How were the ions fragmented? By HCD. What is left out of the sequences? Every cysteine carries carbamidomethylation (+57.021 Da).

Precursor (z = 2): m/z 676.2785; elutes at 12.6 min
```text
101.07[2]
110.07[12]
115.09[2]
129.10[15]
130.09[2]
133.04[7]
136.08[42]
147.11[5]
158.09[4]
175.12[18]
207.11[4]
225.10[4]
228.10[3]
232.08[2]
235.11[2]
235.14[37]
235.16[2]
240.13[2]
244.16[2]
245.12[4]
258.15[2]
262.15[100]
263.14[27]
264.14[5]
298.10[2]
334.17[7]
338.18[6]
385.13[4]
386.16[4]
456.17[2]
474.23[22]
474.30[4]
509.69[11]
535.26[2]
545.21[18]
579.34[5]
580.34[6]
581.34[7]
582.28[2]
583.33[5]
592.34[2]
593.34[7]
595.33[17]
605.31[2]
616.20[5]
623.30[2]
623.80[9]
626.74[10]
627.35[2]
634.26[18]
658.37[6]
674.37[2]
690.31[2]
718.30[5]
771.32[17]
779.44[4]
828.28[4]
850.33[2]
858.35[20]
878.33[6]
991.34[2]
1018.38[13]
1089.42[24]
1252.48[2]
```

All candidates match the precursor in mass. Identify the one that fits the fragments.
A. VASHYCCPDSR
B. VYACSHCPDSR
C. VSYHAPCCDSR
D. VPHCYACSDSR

The answer is B. Tally of matched b and y ions: 9 for A, 17 for B, 4 for C and 7 for D.

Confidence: 99%
Fragment ions:
mz,ion
175.12,y1
262.15,y2
474.23,y4
634.26,y5
771.32,y6
386.16,y6²⁺
858.35,y7
1018.38,y8
509.69,y8²⁺
1089.42,y9
545.21,y9²⁺
1252.48,y10
626.74,y10²⁺
263.14,b2
334.17,b3
718.30,b6
878.33,b7
158.09,y1-NH3
245.12,b2-H2O
235.14,a2
850.33,a7
207.11,internal YA-CO
225.10,internal SH
232.08,internal AC
235.11,internal YA
298.10,internal HC
385.13,internal CSH
456.17,internal ACSH
110.07,Imm-H
133.04,Imm-C(cam)
136.08,Imm-Y